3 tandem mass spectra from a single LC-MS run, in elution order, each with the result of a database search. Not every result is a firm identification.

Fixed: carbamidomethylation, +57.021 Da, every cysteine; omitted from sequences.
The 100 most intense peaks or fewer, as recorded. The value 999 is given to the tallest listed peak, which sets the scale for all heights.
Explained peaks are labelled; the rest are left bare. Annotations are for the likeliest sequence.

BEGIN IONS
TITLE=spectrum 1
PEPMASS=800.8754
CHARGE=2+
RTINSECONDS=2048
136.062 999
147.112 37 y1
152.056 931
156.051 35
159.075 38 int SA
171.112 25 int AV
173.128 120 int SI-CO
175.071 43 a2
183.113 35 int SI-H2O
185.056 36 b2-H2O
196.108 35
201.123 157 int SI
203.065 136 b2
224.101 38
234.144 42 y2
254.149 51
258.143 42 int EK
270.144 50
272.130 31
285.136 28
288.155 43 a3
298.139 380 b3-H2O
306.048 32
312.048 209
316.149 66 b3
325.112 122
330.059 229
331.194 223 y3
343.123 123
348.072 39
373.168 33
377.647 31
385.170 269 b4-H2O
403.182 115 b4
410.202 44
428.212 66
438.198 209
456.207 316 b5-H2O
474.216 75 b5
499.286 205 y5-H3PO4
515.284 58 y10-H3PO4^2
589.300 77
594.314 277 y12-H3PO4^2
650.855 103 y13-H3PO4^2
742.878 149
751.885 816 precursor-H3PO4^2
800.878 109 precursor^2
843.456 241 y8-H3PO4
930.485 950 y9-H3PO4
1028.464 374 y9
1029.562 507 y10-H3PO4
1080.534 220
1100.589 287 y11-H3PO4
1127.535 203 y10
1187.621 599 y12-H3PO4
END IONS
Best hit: DSISAVSSEKVS(ph)PSK
Confidence: high

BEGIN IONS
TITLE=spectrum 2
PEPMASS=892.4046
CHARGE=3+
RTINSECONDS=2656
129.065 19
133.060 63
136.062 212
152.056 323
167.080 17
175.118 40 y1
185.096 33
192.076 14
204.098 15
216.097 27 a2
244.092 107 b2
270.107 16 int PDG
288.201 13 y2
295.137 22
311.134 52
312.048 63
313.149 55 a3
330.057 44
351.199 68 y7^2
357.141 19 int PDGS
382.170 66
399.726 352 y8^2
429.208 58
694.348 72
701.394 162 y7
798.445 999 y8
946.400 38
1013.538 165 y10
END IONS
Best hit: DQPDGSSLSPAQS(ph)PSQSQPPAASSLR
Confidence: very low
Could also be: DQPDGSSLS(ph)PAQSPSQSQPPAASSLR [very low]; DQPDGSS(ph)LSPAQSPSQSQPPAASSLR [very low]

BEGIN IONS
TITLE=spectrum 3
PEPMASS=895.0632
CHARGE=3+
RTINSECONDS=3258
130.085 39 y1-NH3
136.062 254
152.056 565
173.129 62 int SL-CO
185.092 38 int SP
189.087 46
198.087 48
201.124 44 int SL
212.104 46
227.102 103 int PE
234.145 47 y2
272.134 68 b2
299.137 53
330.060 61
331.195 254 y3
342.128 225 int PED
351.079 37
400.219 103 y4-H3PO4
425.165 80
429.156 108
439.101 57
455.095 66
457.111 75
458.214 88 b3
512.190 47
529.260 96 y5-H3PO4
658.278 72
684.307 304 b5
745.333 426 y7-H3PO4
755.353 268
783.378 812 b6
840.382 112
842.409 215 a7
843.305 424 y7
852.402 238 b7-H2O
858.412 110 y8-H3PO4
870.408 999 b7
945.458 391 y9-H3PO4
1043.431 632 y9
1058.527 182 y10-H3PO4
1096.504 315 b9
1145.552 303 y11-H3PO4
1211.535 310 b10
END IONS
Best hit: DRWPEVSPEDTQSLSLSEES(ph)PSK
Confidence: high

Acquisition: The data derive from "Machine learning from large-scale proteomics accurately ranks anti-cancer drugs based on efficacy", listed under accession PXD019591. organism=Homo sapiens. Sample details: material: cancer cell line. Cleavage enzyme: trypsin. The mass spectrometer used for acquisition was Q Exactive Plus.